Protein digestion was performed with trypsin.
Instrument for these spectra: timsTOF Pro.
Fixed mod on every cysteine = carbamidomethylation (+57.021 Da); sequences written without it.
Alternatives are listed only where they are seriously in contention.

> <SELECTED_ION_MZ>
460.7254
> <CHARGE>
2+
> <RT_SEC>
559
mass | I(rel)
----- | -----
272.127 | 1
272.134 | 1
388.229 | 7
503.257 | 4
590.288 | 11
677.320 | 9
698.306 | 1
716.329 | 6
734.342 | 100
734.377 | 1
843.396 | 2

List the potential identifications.
SVGSSDVNR
Confidence in the match: 0.99

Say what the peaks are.
388.229 y3 | 503.257 y4 | 590.288 y5 | 677.320 y6 | 734.342 y7 | 272.134 y2-NH3 | 716.329 y7-H2O

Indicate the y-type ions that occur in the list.
y3, y4, y5, y6 and y7.